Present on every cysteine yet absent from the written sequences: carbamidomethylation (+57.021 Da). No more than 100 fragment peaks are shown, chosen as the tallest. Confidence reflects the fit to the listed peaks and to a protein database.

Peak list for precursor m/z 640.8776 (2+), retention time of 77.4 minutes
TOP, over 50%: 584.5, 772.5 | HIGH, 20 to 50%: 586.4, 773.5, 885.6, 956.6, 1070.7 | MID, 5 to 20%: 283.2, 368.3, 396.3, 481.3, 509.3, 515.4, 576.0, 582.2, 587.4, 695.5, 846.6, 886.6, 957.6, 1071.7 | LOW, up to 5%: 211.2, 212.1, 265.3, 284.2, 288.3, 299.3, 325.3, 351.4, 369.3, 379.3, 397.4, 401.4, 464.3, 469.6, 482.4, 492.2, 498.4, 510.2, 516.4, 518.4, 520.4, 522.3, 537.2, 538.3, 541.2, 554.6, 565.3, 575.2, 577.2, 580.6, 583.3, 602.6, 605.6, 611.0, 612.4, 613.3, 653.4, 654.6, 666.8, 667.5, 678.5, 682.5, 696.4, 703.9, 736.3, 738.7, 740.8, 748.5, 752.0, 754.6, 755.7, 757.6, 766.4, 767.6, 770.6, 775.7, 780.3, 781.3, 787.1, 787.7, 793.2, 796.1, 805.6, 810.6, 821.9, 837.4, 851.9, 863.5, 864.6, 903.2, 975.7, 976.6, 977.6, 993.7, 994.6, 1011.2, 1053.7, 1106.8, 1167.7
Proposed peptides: {"IPNALWANLIR": "99%"}
Modified residues: none
Calculated monoisotopic mass: 1279.7401 Da
Intensity explained: 75%
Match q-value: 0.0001
Precursor neutral mass: 1279.741 Da
Order not shown by the fragments: N8-L9
Labelled peaks:
288.3: y2
325.3: b3
368.3: a4
379.3: b4-17
396.3: b4
397.4: b4 M+1
481.3: a5
509.3: b5
510.2: b5 M+1
515.4: y4
516.4: y4 M+1
584.5: y10^2
586.4: y5
587.4: y5 M+1
695.5: b6
696.4: b6 M+1
766.4: b7
772.5: y6
773.5: y6 M+1
863.5: b8-17
864.6: b8-17 M+1
885.6: y7
886.6: y7 M+1
956.6: y8
957.6: y8 M+1
976.6: b9-17
977.6: b9-17 M+1
993.7: b9
994.6: b9 M+1
1070.7: y9
1071.7: y9 M+1
1106.8: b10
1167.7: y10

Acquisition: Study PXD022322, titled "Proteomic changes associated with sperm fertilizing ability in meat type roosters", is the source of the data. Sample species: Gallus gallus. Sample conditions: material: spermatozoa. Proteins were digested with trypsin. For these measurements the instrument was LTQ Orbitrap Velos. Fragment tolerance: 0.5 m/z.